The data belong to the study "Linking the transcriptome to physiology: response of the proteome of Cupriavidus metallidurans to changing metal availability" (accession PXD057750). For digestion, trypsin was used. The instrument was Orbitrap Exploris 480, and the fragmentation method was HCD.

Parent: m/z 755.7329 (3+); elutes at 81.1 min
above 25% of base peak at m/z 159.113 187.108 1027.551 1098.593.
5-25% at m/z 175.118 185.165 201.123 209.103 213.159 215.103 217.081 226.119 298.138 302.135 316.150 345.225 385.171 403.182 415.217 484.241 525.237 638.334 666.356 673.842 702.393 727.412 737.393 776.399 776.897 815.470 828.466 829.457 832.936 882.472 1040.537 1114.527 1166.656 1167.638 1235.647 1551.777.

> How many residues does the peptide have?
Length: 21 residues.

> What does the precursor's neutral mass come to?
2264.177 Da, obtained as 3 × (m/z − 1.00728).

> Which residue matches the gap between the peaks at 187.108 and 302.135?
The match is aspartate (D): gap 115.027, residue mass 115.027.

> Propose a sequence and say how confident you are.
SVDTVVLSTQHAPDISQAQIR
Confidence: 0.99

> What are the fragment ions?
a2 (159.113), y1 (175.118), int. VL-28 (185.165), b2 (187.108), int. TV (201.123), int. HA (209.103), int. VL (213.159), int. VD (215.103), int. DT (217.081), int. VDT-18 (298.138), b3 (302.135), int. VDT (316.150), b4-18 (385.171), b4 (403.182), int. VDTV (415.217), b5-18 (484.241), y12-17^2+ (673.842), y6 (702.393), y14^2+ (776.399), y14^2+ iso1 (776.897), y7 (815.470), y15^2+ (832.936), y16^2+ (882.472), y9 (1027.551), y10 (1098.593), y11 (1235.647), y14 (1551.777)

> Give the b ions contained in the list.
b2, b3 and b4.

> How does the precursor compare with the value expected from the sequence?
The theoretical m/z is 755.7326, which gives an error of +0.4 ppm.